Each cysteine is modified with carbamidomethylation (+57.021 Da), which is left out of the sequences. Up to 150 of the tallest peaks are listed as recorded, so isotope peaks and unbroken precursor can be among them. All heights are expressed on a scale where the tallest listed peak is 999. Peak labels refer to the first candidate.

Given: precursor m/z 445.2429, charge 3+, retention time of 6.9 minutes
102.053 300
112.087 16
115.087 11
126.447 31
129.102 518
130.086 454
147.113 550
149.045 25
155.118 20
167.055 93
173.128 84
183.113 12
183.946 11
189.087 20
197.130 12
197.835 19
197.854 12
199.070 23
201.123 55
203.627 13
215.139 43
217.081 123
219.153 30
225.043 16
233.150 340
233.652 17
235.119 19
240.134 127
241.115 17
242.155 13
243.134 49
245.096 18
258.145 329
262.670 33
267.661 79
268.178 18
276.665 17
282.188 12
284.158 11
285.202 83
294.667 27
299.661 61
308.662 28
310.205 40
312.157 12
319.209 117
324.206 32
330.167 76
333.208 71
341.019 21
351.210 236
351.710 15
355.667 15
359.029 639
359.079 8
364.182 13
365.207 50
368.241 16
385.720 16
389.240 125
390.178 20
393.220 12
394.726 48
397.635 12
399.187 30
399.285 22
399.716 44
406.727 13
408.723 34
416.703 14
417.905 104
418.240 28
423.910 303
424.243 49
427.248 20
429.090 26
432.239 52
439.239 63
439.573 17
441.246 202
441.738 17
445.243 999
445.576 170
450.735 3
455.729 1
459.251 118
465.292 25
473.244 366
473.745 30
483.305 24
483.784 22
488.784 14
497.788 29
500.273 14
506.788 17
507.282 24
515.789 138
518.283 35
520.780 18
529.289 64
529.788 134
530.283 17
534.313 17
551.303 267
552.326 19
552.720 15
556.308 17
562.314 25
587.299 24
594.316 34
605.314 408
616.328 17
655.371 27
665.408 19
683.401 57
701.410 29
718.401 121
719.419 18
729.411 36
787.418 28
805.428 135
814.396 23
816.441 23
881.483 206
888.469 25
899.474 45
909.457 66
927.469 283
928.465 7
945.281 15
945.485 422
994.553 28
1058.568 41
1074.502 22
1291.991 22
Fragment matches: 112.087 (R-NH3 immonium) | 129.102 (y1-H2O) | 130.086 (y1-NH3) | 147.113 (y1) | 173.128 (int(SL-CO)) | 183.113 (int(SL-H2O)) | 189.087 (int(SE-CO)) | 199.070 (int(SE-H2O)) | 201.123 (int(SL)) | 215.139 (int(EI-CO)) | 217.081 (int(SE)) | 243.134 (int(EI)) | 245.096 (int(PM[Oxidation])) | 258.145 (y2-H2O) | 268.178 (b2-NH3) | 285.202 (b2) | 299.661 (b5-H2O++) | 308.662 (b5++) | 312.157 (int(LSE-H2O)) | 330.167 (int(LSE)) | 365.207 (b6++) | 389.240 (y3) | 399.716 (b7-H2O++) | 408.723 (b7++) | 423.910 (p-CH4SO+++) | 424.243 (p-CH4SO+++ M+1) | 439.239 (p-H2O+++) | 439.573 (p-H2O+++ M+1) | 445.243 (p+++) | 445.576 (p+++ M+1) | 465.292 (b4-CH4SO) | 473.244 (b8++) | 473.745 (b8++ M+1) | 500.273 (y4-H2O) | 518.283 (y4) | 520.780 (b9-H2O++) | 529.289 (b4) | 529.788 (b9++) | 552.326 (b5-CH4SO) | 587.299 (y5-H2O) | 594.316 (b10++) | 605.314 (y5) | 616.328 (b5) | 665.408 (b6-CH4SO) | 701.410 (a6) | 718.401 (y6) | 729.411 (b6) | 787.418 (y7-H2O) | 805.428 (y7) | 816.441 (b7) | 881.483 (b8-CH4SO) | 888.469 (y8-CH4SO) | 927.469 (b8-H2O) | 928.465 (b8-H2O M+1) | 945.485 (b8) | 1058.568 (b9)
Best match: RKPM[Oxidation]SLSEIEK
Posterior probability: 99%
Alternatives: none in contention
Molecular formula: C56H100N16O19S | Calculated mass: 1332.7071 Da | Error: -0.2 ppm | Protein match: AMMECR1 domain-containing protein (SMACR_06406, A0A8S8ZHC6) | Species: Sordaria macrospora | Measured neutral mass: 1332.707 Da

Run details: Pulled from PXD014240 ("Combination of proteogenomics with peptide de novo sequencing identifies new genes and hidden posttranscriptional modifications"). In terms of species, the sample is from Sordaria macrospora. Experimental condition: strain: R19027 (wild type); genotype: wild type; genome: PRJNA391581; material: mycelium; time: 7 days; medium: BMM liquid medium; method: trypsin digestion, pH 8. Enzyme: trypsin.